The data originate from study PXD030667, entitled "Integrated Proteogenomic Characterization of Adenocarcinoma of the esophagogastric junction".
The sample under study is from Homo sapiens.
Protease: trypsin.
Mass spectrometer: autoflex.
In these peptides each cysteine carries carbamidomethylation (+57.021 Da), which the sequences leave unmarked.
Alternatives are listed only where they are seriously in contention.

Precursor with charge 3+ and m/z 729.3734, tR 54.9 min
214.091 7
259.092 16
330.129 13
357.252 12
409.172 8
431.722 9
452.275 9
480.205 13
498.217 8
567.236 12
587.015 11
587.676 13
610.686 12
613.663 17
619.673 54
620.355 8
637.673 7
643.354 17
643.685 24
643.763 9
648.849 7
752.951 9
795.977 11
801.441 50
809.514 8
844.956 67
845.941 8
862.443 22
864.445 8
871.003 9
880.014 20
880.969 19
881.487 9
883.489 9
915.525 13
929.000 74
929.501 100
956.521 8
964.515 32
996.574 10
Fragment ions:
  357.252 y3
  862.443 y7
  431.722 y7++
  801.441 y13++
  844.956 y14++
  929.000 y16++
  619.673 y16+++
  964.515 y17++
  259.092 b2
  330.129 b3
  498.217 b5
  795.977 y14-H3PO4++
  880.014 y16-H3PO4++
  915.525 y17-H3PO4++
  409.172 b4-H2O
  480.205 b5-H2O
  567.236 b6-H2O
  929.501 y16++ isotope
Assignment: EEAPASPLRPLYPQIS[Phospho]PLK
How sure: 90%
Error: -9.2 ppm | Share of listed intensity explained: 69% | Backbone bonds with an ion: 6 of 18 | Protein's organism: Homo sapiens | Measured neutral mass: 2185.098 Da | Order not shown by the fragments: P4-A5, P7-Y12, P13-S16, P17-K19